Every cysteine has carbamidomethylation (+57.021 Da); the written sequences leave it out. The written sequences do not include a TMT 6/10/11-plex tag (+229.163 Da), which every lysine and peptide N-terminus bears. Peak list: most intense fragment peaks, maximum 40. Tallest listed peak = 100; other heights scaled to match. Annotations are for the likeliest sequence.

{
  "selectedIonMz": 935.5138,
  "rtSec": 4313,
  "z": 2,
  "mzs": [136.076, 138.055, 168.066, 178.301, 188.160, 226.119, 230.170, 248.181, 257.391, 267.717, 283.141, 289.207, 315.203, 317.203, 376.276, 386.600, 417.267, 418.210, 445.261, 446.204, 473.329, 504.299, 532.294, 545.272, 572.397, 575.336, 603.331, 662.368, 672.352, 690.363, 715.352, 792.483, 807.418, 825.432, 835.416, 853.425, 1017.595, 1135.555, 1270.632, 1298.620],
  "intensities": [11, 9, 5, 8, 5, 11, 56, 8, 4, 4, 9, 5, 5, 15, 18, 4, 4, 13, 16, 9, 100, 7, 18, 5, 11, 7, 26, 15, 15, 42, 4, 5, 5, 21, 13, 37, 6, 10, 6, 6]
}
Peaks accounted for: 376.276 [y1]; 473.329 [y2]; 572.397 [y3]; 792.483 [y5]; 1017.595 [y7]; 317.203 [b1]; 445.261 [b2]; 532.294 [b3]; 603.331 [b4]; 690.363 [b5]; 853.425 [b6]; 1135.555 [b9]; 1298.620 [b10]; 672.352 [b5-H2O]; 835.416 [b6-H2O]; 289.207 [a1]; 417.267 [a2]; 504.299 [a3]; 575.336 [a4]; 662.368 [a5]; 825.432 [a6]; 1270.632 [a10]; 226.119 [internal PQ]; 283.141 [internal PQG]; 446.204 [internal YPQG]; 545.272 [internal PQGYV]; 136.076 [Y immonium]; 230.170 [cleaved tag]
Rank 1: SQSASYPQGYVPK
Probability correct: 0.99
Next best: none
Elemental formula: C79[13C]8H134N18[15N]2O25
Calculated mass: 1869.0038 Da
Precursor error: +4.9 ppm
Backbone bonds with an ion: 11 of 12
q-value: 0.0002
Organism: Mus musculus
Measured neutral mass: 1869.013 Da

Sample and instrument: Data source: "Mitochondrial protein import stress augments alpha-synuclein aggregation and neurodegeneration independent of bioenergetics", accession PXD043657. Sample: Mus musculus. Recorded for this sample: material: spinal cord, Triton X-100 insoluble fraction; extract: 0.5% Triton X-100 insoluble fraction. The sample was digested using trypsin. Acquisition instrument: Orbitrap Fusion Lumos.